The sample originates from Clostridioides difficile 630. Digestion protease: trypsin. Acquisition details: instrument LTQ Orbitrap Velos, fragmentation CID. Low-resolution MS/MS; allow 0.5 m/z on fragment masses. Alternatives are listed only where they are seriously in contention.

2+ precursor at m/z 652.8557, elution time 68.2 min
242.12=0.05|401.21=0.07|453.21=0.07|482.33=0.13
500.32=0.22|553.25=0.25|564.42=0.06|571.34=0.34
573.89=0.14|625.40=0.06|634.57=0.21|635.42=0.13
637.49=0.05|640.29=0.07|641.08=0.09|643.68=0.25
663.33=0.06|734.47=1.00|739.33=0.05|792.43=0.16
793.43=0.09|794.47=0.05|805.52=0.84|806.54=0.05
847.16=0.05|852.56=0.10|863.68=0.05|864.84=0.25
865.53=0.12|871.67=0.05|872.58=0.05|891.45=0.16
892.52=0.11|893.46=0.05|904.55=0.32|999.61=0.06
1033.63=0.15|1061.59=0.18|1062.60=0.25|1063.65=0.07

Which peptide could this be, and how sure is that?
GTIEVAPLAFMR, 0.99

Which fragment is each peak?
401.21 b4
453.21 y3
482.33 b5-H2O
500.32 b5
553.25 b6-H2O
571.34 b6
573.89 y10++
637.49 y5
643.68 prec-H2O++
734.47 y6
805.52 y7
806.54 y7 iso1
852.56 b9
904.55 y8
999.61 b10
1033.63 y9

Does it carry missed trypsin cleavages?
The peptide contains none.

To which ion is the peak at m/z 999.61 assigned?
m/z 999.61 represents b10, namely the first 10 residues (GTIEVAPLAF), charge 1+.